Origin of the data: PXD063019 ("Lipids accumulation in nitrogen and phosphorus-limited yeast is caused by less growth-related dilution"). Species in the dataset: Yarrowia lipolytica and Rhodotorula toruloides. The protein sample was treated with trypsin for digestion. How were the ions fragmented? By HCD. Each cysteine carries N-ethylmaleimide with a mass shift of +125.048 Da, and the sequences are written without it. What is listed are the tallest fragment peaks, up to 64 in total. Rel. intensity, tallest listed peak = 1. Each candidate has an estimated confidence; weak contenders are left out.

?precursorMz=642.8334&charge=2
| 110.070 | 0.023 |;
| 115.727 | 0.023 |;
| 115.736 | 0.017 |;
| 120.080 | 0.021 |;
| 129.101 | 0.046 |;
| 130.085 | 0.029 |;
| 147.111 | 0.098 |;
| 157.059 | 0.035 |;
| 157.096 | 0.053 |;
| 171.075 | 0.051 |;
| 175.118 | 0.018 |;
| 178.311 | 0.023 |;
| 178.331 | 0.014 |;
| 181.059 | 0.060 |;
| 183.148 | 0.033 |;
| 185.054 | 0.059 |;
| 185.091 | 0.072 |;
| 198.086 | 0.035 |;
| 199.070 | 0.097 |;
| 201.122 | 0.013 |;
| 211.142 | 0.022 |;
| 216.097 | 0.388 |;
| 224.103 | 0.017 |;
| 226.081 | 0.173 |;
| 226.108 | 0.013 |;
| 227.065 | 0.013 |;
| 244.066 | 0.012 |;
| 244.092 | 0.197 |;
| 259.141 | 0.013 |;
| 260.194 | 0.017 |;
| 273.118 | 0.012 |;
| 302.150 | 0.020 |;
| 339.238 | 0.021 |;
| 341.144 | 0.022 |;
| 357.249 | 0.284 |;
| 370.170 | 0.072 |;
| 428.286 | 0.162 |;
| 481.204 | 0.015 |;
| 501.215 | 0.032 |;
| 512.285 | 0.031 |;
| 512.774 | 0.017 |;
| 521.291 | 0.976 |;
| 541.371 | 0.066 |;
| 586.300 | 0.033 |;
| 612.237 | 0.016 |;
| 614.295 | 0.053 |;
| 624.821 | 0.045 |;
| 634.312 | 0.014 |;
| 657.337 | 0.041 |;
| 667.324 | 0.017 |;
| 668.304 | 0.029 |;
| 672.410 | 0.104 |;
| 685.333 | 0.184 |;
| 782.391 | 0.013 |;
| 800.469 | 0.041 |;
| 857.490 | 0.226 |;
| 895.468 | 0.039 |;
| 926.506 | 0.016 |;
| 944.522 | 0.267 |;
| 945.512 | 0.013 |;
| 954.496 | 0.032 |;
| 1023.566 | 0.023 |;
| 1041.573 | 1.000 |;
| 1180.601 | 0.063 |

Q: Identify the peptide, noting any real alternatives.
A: NEPSGQMLAPIK
ID confidence: 99%

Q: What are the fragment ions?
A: 147.111 is y1; 260.194 is y2; 357.249 is y3; 428.286 is y4; 541.371 is y5; 672.410 is y6; 800.469 is y7; 857.490 is y8; 944.522 is y9; 1041.573 is y10; 521.291 is y10++; 244.092 is b2; 341.144 is b3; 129.101 is y1-H2O; 130.085 is y1-NH3; 339.238 is y3-H2O; 926.506 is y9-H2O; 1023.566 is y10-H2O; 512.285 is y10-H2O++; 512.774 is y10-NH3++; 226.081 is b2-H2O; 227.065 is b2-NH3; 216.097 is a2; 157.096 is int. PS-CO; 183.148 is int. PI-CO; 185.091 is int. PS; 211.142 is int. PI; 273.118 is int. SGQ; 370.170 is int. PSGQ; 501.215 is int. PSGQM; 614.295 is int. PSGQML

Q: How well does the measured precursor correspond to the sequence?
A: The computed m/z is 642.8345; the error is therefore -1.7 ppm.

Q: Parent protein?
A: non-specific serine/threonine protein kinase (FGENESH: predicted gene_13.264, A0A0K3CNL3, Rhodotorula toruloides), residues 1184 to 1195 (shared; other genes: 1).

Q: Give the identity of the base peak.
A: The ion at m/z 1041.573 is y10, corresponding to the last 10 residues (PSGQMLAPIK), charge 1+.